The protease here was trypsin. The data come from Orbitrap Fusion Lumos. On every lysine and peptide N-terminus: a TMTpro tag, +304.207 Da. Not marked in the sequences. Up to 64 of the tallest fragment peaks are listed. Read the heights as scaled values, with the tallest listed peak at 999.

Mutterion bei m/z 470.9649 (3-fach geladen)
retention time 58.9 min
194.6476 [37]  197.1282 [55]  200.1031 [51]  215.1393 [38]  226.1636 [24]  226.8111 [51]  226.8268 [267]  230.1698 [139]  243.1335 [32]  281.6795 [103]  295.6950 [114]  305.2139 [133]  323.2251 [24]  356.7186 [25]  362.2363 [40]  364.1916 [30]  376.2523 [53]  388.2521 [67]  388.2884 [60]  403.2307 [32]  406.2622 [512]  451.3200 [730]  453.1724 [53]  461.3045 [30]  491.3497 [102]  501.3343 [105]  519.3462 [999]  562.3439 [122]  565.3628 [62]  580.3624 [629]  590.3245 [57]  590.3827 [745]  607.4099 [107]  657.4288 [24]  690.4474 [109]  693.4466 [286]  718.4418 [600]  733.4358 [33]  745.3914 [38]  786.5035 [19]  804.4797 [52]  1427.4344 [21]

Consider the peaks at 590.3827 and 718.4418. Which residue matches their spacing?
The match is glutamine (Q): gap 128.0591, residue mass 128.0586.

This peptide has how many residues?
Length: 7 residues.

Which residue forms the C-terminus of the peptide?
Lysine, written K.

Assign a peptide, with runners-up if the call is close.
TIAQLEK
Confidence: very high, 99%

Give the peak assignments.
y(1) 451.3200, y(1)^2 226.1636, y(2) 580.3624, y(3) 693.4466, b(1) 406.2622, b(2) 519.3462, b(3) 590.3827, b(4) 718.4418, y(2)-18^2 281.6795, y(4)-17 804.4797, b(2)-18 501.3343, a(2) 491.3497, a(4) 690.4474, internal-AQ 200.1031, internal-LE-28 215.1393, internal-LE 243.1335, tag ion 305.2139

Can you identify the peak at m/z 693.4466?
For m/z 693.4466, the assignment is y(3): the last 3 residues (LEK), charge 1+.

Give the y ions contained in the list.
y1, y2 and y3.

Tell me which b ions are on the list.
b1, b2, b3 and b4.